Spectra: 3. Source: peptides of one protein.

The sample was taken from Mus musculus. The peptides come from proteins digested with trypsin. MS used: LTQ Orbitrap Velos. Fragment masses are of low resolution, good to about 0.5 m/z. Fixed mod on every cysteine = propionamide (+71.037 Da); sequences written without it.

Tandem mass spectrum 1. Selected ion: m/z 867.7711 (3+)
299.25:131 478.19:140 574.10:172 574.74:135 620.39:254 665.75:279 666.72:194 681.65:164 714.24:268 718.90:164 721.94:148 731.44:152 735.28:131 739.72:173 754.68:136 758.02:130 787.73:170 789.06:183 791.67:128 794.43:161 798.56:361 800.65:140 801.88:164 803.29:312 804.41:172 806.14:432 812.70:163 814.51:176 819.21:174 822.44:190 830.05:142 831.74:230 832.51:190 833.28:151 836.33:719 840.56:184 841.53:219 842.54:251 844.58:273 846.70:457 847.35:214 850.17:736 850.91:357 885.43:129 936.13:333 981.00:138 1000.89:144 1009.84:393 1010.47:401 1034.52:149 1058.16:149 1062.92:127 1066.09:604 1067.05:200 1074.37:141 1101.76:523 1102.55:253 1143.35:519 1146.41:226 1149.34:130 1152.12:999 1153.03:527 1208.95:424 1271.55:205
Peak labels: y4 = 478.19, y7 = 806.14, y10 = 1146.41, y12++ = 665.75, y14++ = 798.56, y16++ = 885.43, y17++ = 936.13, y18++ = 1009.84, y19++ = 1066.09, y20++ = 1101.76, y21++ = 1152.12, y22++ = 1208.95, b11 = 1143.35, b12 = 1271.55, b23+++ = 819.21, b7-NH3 = 714.24, b16-H2O++ = 831.74
Shortlist:
* NALTALFTSSHQPSPQDTVKM[Oxidation]PSK | 0.99

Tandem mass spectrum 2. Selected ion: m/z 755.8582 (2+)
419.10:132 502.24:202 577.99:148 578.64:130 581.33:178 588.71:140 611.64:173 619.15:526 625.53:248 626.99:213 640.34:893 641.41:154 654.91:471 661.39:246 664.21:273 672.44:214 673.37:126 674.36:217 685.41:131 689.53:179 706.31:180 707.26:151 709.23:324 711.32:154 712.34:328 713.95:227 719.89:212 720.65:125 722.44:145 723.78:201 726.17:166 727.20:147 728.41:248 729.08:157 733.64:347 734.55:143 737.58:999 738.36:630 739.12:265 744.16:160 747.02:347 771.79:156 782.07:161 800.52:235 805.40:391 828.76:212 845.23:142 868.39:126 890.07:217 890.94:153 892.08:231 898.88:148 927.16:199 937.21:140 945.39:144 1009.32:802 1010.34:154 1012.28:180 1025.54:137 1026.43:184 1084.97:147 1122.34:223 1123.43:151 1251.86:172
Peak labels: y7 = 619.15, y8 = 805.40, y10 = 1009.32, y11 = 1122.34, b5 = 502.24, b7 = 706.31, b8 = 892.08, precursor-H2O++ = 747.02, y10 isotope = 1010.34, y11 isotope = 1123.43
Shortlist:
* AGEMLGM[Oxidation]WGAGSSLK | 0.90

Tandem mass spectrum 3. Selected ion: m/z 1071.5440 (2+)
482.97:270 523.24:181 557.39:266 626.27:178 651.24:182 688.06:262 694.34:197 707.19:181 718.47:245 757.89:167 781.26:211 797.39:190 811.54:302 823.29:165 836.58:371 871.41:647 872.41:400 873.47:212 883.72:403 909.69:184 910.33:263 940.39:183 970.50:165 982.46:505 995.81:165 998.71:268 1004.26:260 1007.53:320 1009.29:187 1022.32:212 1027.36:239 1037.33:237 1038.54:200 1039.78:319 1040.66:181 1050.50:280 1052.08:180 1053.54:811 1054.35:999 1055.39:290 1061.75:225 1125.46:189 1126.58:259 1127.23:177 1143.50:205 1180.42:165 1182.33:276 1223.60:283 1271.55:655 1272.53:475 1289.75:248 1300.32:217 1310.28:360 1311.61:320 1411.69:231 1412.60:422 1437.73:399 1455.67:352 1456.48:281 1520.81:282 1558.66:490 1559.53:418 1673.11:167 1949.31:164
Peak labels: y8 = 871.41, y11 = 1223.60, y13 = 1411.69, y14 = 1558.66, y15++ = 836.58, b11 = 1143.50, b12 = 1271.55, b14 = 1455.67, y9-NH3 = 982.46, b11-H2O = 1125.46, b11-NH3 = 1126.58, b14-H2O = 1437.73, y8 isotope = 872.41, b12 isotope = 1272.53, b14 isotope = 1456.48, y14 isotope = 1559.53
Shortlist:
* NALTALFTSSHQPSPQDTVK | 0.99

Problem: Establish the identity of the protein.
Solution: CDKN1A interacting zinc finger protein 1 (Ciz1, Q8VEH2).

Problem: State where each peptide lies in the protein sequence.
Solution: AGEMLGMWGAGSSLK (479-493), NALTALFTSSHQPSPQDTVK (802-821), NALTALFTSSHQPSPQDTVKMPSK (802-825).

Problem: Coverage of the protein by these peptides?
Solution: That is 39 of 845 residues, so 5%.